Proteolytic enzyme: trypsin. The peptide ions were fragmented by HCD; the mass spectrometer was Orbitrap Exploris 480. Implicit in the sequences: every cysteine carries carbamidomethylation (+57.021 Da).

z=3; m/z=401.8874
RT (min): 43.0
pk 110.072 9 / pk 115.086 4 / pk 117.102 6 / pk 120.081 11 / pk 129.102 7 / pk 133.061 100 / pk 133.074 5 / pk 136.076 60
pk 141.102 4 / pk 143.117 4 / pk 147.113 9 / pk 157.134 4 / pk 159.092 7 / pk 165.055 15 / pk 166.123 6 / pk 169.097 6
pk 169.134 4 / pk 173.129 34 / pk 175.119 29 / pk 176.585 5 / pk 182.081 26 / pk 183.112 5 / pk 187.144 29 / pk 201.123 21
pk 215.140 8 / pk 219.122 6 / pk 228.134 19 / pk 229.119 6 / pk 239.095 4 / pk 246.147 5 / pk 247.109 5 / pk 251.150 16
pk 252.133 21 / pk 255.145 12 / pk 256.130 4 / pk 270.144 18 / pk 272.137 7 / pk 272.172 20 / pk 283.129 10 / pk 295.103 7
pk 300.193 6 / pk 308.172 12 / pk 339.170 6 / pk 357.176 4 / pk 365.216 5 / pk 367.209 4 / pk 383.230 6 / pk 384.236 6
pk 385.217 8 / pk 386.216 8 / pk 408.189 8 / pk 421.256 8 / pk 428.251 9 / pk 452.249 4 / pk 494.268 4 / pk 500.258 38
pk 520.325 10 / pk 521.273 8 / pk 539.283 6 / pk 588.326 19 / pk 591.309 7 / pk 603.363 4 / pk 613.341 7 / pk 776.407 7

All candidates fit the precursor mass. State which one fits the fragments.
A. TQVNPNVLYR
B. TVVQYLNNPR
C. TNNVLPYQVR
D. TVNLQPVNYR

Option B. How many b and y ions does each candidate match? 1 for A, 10 for B, 1 for C and 4 for D.

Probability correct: 99%
Fragment matches:
y1+	175.119
y2+	272.172
y3+	386.216
y4+	500.258
y5+	613.341
y6+	776.407
b2+	201.123
b3+	300.193
b4+	428.251
b5+	591.309
y2-NH3+	255.145
b2-H2O+	183.112
a2+	173.129
imm Y	136.076